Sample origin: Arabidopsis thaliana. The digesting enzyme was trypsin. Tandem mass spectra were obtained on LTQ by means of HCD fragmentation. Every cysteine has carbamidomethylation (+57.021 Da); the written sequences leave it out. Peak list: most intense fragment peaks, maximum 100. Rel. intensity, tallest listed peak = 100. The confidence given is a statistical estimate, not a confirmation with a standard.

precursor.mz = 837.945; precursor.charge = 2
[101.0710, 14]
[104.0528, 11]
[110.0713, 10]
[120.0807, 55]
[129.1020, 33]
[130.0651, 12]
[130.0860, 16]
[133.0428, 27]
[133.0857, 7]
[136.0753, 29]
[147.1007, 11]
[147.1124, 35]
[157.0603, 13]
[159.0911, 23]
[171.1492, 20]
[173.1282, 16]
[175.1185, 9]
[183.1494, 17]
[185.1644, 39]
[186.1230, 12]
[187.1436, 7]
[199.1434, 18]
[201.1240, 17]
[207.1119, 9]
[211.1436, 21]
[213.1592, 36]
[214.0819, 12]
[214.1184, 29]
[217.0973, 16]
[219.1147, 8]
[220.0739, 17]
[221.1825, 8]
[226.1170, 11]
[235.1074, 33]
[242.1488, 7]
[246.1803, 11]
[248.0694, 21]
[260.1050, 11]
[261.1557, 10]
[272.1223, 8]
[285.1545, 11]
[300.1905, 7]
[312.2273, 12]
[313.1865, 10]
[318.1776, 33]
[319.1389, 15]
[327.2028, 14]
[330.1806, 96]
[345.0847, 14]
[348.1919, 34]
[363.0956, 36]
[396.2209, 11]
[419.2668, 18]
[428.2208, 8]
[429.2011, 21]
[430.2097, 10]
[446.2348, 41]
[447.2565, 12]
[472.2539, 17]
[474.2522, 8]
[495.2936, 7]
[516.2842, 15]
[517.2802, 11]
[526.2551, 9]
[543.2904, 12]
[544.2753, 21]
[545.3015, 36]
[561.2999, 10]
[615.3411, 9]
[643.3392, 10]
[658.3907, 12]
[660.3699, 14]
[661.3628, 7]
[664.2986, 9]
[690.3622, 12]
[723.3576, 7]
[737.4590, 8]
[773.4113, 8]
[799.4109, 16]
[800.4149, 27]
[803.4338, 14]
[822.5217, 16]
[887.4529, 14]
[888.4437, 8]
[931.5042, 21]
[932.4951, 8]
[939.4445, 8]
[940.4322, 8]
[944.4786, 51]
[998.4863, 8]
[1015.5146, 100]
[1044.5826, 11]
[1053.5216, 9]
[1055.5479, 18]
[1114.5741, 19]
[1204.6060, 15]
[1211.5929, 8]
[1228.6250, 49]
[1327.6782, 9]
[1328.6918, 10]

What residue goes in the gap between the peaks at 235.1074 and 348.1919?
Between the peaks lies a gap of 113.0845, matching leucine or isoleucine (L/I), for which the residue mass is 113.0841.

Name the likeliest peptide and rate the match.
FSLVNVAGNDIVQGNK (confident, 99%)

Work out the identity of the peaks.
101.0710: immonium Q, 120.0807: immonium F, 129.1020: y1-H2O, 130.0860: y1-NH3, 147.1124: y1, 173.1282: int SL-CO, 185.1644: int LV-CO, 186.1230: int VN-CO, 201.1240: int SL, 207.1119: a2, 213.1592: int LV, 214.1184: int VN, 217.0973: b2-H2O, 235.1074: b2, 261.1557: y2, 285.1545: int NVA, 300.1905: int SLV, 313.1865: int VNV, 318.1776: y3, 327.2028: int LVN, 330.1806: b3-H2O, 348.1919: b3, 419.2668: a4, 428.2208: y4-H2O, 429.2011: y4-NH3, 446.2348: y4, 447.2565: b4, 543.2904: b5-H2O, 544.2753: b5-NH3, 545.3015: y5, 561.2999: b5, 643.3392: b6-NH3, 658.3907: y6, 660.3699: b6, 773.4113: y7, 887.4529: y8, 944.4786: y9, 998.4863: y10-NH3, 1015.5146: y10, 1114.5741: y11, 1211.5929: y12-NH3, 1228.6250: y12, 1327.6782: y13, 1328.6918: y13 M+1

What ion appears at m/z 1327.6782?
m/z: 1327.6782 | Ion: y13 | Description: the last 13 residues (VNVAGNDIVQGNK), charge 1+

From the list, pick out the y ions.
y1, y2, y3, y4, y5, y6, y7, y8, y9, y10, y11, y12 and y13.